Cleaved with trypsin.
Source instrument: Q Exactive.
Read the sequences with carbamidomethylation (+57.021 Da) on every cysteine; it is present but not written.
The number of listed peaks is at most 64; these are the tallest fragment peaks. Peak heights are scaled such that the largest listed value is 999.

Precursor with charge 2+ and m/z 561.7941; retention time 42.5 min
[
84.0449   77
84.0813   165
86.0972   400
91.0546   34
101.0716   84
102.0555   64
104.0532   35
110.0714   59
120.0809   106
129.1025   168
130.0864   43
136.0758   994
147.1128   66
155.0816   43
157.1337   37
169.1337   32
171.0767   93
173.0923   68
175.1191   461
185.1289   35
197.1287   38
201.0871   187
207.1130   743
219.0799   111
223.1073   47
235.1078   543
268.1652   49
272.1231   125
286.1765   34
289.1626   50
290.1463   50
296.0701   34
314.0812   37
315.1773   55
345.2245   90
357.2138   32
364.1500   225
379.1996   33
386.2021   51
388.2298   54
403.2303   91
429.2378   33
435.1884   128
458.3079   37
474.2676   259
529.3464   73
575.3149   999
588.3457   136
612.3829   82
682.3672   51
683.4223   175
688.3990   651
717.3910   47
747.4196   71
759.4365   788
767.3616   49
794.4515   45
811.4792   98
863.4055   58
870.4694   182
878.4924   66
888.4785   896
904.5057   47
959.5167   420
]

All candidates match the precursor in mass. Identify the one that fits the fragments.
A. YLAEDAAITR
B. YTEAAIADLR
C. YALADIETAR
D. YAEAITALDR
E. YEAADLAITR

It is D, YAEAITALDR.

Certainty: 0.99
Peak identities: y1+ = 175.1191 | y2+ = 290.1463 | y3+ = 403.2303 | y4+ = 474.2676 | y5+ = 575.3149 | y6+ = 688.3990 | y7+ = 759.4365 | y8+ = 888.4785 | y9+ = 959.5167 | b2+ = 235.1078 | b3+ = 364.1500 | b4+ = 435.1884 | y3-NH3+ = 386.2021 | y8-H2O+ = 870.4694 | a2+ = 207.1130 | int TA-H2O = 155.0816 | int AI-CO = 157.1337 | int TA = 173.0923 | int AI = 185.1289 | int AE = 201.0871 | int AIT-H2O = 268.1652 | int AEA = 272.1231 | int AIT = 286.1765 | int AITA = 357.2138 | imm E-H2O = 84.0449 | imm L/I = 86.0972 | imm E = 102.0555 | imm Y = 136.0758